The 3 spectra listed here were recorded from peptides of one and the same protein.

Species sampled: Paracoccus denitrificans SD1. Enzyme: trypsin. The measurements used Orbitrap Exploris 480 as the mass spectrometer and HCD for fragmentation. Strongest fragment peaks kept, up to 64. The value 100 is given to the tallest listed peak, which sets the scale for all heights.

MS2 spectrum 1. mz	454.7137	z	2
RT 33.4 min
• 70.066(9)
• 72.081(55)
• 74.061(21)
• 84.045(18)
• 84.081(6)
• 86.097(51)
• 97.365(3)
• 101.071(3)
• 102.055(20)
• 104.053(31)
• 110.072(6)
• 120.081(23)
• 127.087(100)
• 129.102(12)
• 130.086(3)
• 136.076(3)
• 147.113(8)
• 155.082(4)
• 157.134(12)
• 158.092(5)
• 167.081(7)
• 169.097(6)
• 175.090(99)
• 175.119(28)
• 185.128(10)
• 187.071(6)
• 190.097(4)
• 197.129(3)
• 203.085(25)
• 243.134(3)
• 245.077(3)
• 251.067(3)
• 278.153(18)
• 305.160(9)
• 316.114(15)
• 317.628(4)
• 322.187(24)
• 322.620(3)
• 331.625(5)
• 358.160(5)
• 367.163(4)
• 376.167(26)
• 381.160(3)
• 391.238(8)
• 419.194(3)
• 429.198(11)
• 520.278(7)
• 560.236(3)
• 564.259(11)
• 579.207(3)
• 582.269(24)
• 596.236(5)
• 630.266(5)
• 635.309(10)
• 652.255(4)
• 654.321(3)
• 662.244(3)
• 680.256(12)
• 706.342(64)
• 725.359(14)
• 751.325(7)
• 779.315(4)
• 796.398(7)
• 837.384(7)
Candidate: AMADELMK (confidence 99%)
Annotated peaks: 84.045 -> E-H2O immonium | 84.081 -> K-NH3 immonium | 86.097 -> L/I immonium | 102.055 -> E immonium | 104.053 -> M immonium | 129.102 -> y(1)-H2O | 130.086 -> y(1)-NH3 | 147.113 -> y(1) | 175.090 -> a(2) | 203.085 -> b(2) | 278.153 -> y(2) | 316.114 -> int. ADE | 358.160 -> int. DEL | 391.238 -> y(3) | 419.194 -> y(7)^2 | 429.198 -> int. ADEL | 520.278 -> y(4) | 635.309 -> y(5) | 706.342 -> y(6) | 837.384 -> y(7)

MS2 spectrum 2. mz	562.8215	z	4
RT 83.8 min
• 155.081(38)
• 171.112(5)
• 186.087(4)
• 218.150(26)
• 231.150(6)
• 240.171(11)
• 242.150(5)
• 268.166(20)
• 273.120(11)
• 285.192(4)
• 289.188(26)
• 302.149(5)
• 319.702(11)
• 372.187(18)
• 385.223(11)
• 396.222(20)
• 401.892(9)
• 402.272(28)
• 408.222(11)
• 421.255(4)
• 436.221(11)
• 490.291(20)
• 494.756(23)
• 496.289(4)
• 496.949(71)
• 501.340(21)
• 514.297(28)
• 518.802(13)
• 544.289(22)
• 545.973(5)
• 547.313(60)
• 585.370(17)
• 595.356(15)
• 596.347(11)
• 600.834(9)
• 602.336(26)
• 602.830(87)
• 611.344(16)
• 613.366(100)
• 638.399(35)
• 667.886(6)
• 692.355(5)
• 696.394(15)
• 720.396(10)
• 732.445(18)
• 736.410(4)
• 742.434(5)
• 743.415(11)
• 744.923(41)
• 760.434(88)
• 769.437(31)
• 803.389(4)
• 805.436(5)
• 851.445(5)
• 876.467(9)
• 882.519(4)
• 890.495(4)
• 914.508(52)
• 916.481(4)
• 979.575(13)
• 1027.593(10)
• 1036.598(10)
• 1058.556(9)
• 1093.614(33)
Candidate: KINSAVFPGLQGGPLMHVIAAK (confidence 99%)
Annotated peaks: 155.081 -> int. PG | 171.112 -> int. AV | 186.087 -> int. QG | 218.150 -> y(2) | 242.150 -> int. LQ | 268.166 -> int. PGL | 273.120 -> int. NSA | 289.188 -> y(3) | 302.149 -> int. FPG | 319.702 -> y(6)^2 | 372.187 -> int. NSAV | 385.223 -> y(7)^2 | 396.222 -> int. PGLQ | 402.272 -> y(4) | 421.255 -> int. HVIA | 490.291 -> y(9)^2 | 496.289 -> b(5)-H2O | 496.949 -> y(15)^3 | 501.340 -> y(5) | 514.297 -> b(5) | 518.802 -> y(10)^2 | 545.973 -> y(16)^3 | 547.313 -> y(11)^2 | 585.370 -> a(6) | 595.356 -> b(6)-H2O | 602.830 -> y(12)-NH3^2 | 611.344 -> y(12)^2 | 613.366 -> b(6) | 638.399 -> y(6) | 667.886 -> y(13)^2 | 696.394 -> y(14)^2 | 736.410 -> y(15)-NH3^2 | 743.415 -> b(7)-NH3 | 744.923 -> y(15)^2 | 760.434 -> b(7) | 769.437 -> y(7) | 882.519 -> y(8) | 914.508 -> b(9) | 979.575 -> y(9) | 1027.593 -> b(10) | 1036.598 -> y(10) | 1093.614 -> y(11)

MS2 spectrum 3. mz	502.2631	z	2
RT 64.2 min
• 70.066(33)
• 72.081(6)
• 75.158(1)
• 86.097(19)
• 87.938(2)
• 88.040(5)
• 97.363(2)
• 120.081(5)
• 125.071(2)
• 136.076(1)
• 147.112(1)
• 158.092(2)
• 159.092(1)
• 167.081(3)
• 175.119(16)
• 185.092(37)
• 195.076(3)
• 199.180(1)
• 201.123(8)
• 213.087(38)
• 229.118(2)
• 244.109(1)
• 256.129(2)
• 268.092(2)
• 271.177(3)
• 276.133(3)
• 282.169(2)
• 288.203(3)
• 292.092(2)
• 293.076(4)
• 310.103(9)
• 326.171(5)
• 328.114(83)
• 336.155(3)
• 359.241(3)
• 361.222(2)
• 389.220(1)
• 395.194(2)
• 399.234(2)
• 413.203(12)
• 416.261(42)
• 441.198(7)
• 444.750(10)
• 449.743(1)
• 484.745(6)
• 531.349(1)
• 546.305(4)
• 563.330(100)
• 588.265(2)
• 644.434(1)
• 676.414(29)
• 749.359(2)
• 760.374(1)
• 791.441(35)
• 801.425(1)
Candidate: DPDIFGAIR (confidence 99%)
Annotated peaks: 70.066 -> P immonium | 86.097 -> L/I immonium | 88.040 -> a(1) | 120.081 -> F immonium | 158.092 -> y(1)-NH3 | 175.119 -> y(1) | 185.092 -> a(2) | 195.076 -> b(2)-H2O | 201.123 -> int. DI-CO | 213.087 -> b(2) | 229.118 -> int. DI | 271.177 -> y(2)-NH3 | 276.133 -> int. FGA | 282.169 -> y(5)^2 | 288.203 -> y(2) | 310.103 -> b(3)-H2O | 326.171 -> int. PDI | 328.114 -> b(3) | 359.241 -> y(3) | 389.220 -> int. IFGA | 399.234 -> y(4)-NH3 | 413.203 -> a(4) | 416.261 -> y(4) | 441.198 -> b(4) | 444.750 -> y(8)^2 | 546.305 -> y(5)-NH3 | 563.330 -> y(5) | 588.265 -> b(5) | 676.414 -> y(6) | 791.441 -> y(7)

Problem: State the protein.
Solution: Serine hydroxymethyltransferase (glyA, A1B0I7).

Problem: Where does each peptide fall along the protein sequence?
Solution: DPDIFGAIR (15-23), KINSAVFPGLQGGPLMHVIAAK (253-274), AMADELMK (299-306).

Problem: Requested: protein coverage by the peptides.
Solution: They cover 39 of 427 residues (9%).